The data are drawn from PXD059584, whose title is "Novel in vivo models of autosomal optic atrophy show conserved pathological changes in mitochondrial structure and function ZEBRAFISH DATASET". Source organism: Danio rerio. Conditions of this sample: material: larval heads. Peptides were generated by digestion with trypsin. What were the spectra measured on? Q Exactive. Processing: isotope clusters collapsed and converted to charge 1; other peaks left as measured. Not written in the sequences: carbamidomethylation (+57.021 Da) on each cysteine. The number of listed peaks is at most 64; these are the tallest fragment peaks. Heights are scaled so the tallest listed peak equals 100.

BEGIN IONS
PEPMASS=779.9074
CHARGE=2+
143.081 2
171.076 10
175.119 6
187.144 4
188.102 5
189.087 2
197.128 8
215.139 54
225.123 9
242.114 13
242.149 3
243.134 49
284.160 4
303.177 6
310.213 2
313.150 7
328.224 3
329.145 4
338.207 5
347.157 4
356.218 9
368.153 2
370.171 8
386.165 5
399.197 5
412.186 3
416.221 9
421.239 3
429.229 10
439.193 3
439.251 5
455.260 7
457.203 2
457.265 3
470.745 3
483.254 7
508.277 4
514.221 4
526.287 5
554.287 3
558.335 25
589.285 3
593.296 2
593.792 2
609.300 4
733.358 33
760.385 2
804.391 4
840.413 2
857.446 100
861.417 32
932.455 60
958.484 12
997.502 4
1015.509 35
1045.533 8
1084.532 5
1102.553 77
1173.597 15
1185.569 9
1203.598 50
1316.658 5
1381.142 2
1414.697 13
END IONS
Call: EIITSGTPSDAAIQR
Confidence: almost certain
Elemental formula: C65H111N19O25
Calculated mass: 1557.7999 Da
Share of listed intensity explained: 64%
Bond coverage: 10 of 14
Order not fixed by the main ion series: E1-I2, S9-D10, A11-I13
Fragment assignments:
ion	m/z
y8+	857.446
y11+	1102.553
a2+	215.139
y12+	1203.598
b2+	243.134
y10+	1015.509
y5+	558.335
y9+	958.484
y8++	429.229
internal TS-H2O	171.076
y12-H2O+	1185.569
b3+	356.218
b2-H2O+	225.123
y1+	175.119
y2+	303.177
b5-H2O+	526.287
b4-H2O+	439.251
y11-H2O+	1084.532
b3-H2O+	338.207
internal TSGT	347.157
y10-H2O+	997.502
b4+	457.265
internal IQ	242.149
y9-H2O++	470.745
a3+	328.224
internal TS	189.087
internal AA	143.081
y12-NH3++	593.792
y7+	760.385
y12-H2O++	593.296
y8-NH3+	840.413